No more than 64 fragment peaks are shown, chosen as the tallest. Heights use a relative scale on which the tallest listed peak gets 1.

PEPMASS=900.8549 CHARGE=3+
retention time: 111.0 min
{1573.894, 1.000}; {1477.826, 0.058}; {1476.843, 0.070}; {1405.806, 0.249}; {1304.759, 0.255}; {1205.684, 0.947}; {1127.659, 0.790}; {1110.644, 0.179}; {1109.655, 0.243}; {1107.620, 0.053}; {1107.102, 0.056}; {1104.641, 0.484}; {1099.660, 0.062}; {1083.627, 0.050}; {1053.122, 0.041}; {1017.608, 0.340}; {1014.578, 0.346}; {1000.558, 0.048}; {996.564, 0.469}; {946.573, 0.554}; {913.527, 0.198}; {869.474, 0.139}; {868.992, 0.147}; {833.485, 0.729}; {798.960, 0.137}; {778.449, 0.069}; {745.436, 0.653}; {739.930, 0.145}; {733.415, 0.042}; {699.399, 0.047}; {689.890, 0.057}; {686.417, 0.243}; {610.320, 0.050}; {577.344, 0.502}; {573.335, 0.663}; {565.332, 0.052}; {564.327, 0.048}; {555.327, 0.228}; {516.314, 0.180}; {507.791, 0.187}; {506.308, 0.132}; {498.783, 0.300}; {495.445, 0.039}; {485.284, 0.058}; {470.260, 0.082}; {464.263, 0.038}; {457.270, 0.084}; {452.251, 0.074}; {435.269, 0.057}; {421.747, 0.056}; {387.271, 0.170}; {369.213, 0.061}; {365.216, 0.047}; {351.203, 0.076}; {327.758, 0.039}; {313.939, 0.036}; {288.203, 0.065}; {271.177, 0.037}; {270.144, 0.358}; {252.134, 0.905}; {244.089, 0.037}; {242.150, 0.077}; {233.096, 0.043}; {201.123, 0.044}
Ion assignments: 201.123 [int(TV)] | 252.134 [int(PAT-H2O)] | 270.144 [int(PAT)] | 271.177 [y2-NH3+] | 288.203 [y2+] | 369.213 [int(PATV)] | 387.271 [y3+] | 421.747 [b9++] | 435.269 [b4+] | 457.270 [b10++] | 470.260 [int(PATVT)] | 498.783 [b11-H2O++] | 506.308 [b5+] | 507.791 [b11++] | 516.314 [y4+] | 555.327 [y5-H2O+] | 564.327 [b12++] | 573.335 [y5+] | 577.344 [b6+] | 686.417 [y6+] | 689.890 [b15-H2O++] | 745.436 [b8+] | 778.449 [y15-H2O++] | 798.960 [b17++] | 833.485 [y7+] | 868.992 [b19-H2O++] | 913.527 [b10+] | 946.573 [y8+] | 996.564 [b11-H2O+] | 1014.578 [b11+] | 1017.608 [y9+] | 1099.660 [a12+] | 1104.641 [y10+] | 1109.655 [b12-H2O+] | 1127.659 [b12+] | 1205.684 [y11+] | 1304.759 [y12+] | 1405.806 [y13+] | 1476.843 [y14+] | 1573.894 [y15+]
Top candidate: IAIHAAPAPATLPATVTSALFLGEVLR, probability 0.99
Mods: none; Elemental formula: C125H206N32O34; Theoretical neutral mass: 2699.5374 Da; Share of listed intensity explained: 89%; Bonds covered: 21 of 26; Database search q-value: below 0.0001; Source protein: Spermidine/putrescine import ATP-binding protein PotA (potA, A1BAX0); Position in protein: 313-339; Organism: Paracoccus denitrificans; Observed mass: 2699.543 Da; Stretches of unproven order: I1-H4, P7-A8, L26-R27

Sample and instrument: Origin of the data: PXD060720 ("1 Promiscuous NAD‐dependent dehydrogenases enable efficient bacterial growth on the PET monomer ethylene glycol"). Taxon: Paracoccus denitrificans SD1. Sample conditions: material: cells. Digestion was done with trypsin. Spectra were acquired by HCD fragmentation; the instrument was Orbitrap Exploris 480.